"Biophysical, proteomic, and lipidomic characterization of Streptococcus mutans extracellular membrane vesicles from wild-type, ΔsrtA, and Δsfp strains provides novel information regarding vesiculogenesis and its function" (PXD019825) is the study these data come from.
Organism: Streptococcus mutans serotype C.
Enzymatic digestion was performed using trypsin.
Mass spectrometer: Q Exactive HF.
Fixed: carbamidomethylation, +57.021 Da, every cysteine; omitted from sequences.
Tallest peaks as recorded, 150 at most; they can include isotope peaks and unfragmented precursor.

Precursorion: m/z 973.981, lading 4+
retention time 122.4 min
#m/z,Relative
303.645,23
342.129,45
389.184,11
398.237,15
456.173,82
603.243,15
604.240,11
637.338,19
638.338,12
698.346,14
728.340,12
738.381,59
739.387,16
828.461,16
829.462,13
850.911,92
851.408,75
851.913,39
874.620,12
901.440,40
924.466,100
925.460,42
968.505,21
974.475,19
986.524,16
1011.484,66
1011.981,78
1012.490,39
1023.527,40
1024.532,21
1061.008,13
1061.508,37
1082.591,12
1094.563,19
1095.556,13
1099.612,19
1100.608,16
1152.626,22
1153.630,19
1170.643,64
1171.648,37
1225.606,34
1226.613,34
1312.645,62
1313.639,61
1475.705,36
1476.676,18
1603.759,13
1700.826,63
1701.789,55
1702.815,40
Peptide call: LGINPYGLGTIAPDENFVGYTPQYSMAVWTGYKNR
Assignment confidence: almost certain, 99%
PTMs: none
Chemical formula: C179H262N44O52S
Monoisotopic mass: 3891.8930 Da
Explained intensity: 83%
Cleavages seen: 18 of 34
From protein: Penicillin-binding protein PBP1A (pbp1a, A0AAX1K0V0)
Species: Streptococcus mutans
Ions assigned:
- 342.13: PDE internal
- 389.18: SMAV internal
- 398.24: b(4)
- 456.17: PDEN internal
- 637.34: y(5)
- 638.34: y(5) M+1
- 698.35: b(7)-NH3
- 738.38: y(6)
- 739.39: y(6) M+1
- 828.46: b(8)
- 829.46: b(8) M+1
- 850.91: y(14)^2
- 851.41: y(14)^2 M+1
- 851.91: y(14)^2 M+2
- 901.44: y(15)^2
- 924.47: y(7)
- 968.51: b(10)-H2O
- 986.52: b(10)
- 1011.48: y(17)^2
- 1011.98: y(17)^2 M+1
- 1012.49: y(17)^2 M+2
- 1023.53: y(8)
- 1024.53: y(8) M+1
- 1061.01: y(18)^2
- 1082.59: b(11)-NH3
- 1094.56: y(9)
- 1099.61: b(11)
- 1100.61: b(11) M+1
- 1152.63: b(12)-H2O
- 1153.63: b(12)-H2O M+1
- 1170.64: b(12)
- 1171.65: b(12) M+1
- 1225.61: y(10)
- 1226.61: y(10) M+1
- 1312.65: y(11)
- 1313.64: y(11) M+1
- 1475.71: y(12)
- 1603.76: y(13)
- 1700.83: y(14)